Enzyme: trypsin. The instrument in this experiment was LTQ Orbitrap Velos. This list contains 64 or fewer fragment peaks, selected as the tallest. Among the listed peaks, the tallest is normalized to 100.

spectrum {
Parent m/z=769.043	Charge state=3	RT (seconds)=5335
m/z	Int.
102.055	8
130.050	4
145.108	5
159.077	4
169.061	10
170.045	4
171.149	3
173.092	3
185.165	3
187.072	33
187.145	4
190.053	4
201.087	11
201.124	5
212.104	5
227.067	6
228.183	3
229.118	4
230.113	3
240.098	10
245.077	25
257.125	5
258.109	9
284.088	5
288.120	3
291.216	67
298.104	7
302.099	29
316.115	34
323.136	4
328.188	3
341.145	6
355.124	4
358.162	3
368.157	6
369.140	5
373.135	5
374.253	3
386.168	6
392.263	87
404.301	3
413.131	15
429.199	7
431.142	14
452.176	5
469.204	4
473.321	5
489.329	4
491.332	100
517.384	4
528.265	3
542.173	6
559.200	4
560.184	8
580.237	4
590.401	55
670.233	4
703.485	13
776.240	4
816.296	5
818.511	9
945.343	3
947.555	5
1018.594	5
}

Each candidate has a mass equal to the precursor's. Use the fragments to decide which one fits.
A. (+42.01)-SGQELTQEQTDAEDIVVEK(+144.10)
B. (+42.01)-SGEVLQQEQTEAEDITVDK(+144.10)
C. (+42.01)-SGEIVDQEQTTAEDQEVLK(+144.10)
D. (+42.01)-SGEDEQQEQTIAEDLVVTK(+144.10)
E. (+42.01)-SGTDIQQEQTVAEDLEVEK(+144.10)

Answer: D
The matched b and y ions number 3 for A, 5 for B, 7 for C, 15 for D and 4 for E.

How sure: 99%
Annotated peaks: 102.055: a1+ | 130.050: b1+ | 145.108: tag ion | 159.077: a2+ | 169.061: b2-H2O+ | 173.092: int(AE-CO) | 187.072: b2+ | 201.087: int(AE) | 201.124: int(VT) | 212.104: int(QT-H2O) | 227.067: int(ED-H2O) | 229.118: int(DL) | 230.113: int(QT) | 240.098: int(EQ-H2O) | 245.077: int(ED) | 257.125: int(QQ) | 258.109: int(EQ) | 284.088: int(GED-H2O) | 288.120: a3+ | 291.216: y1+ | 298.104: b3-H2O+ | 302.099: int(GED) | 316.115: b3+ | 328.188: int(DLV) | 355.124: int(DEQ-H2O) | 358.162: int(EDL) | 368.157: int(EQQ-H2O) | 373.135: int(DEQ) | 374.253: y2-H2O+ | 386.168: int(EQQ) | 392.263: y2+ | 413.131: b4-H2O+ | 429.199: int(IAED) | 431.142: b4+ | 473.321: y3-H2O+ | 491.332: y3+ | 542.173: b5-H2O+ | 560.184: b5+ | 590.401: y4+ | 670.233: b6-H2O+ | 703.485: y5+ | 816.296: b7+ | 818.511: y6+ | 945.343: b8+ | 947.555: y7+ | 1018.594: y8+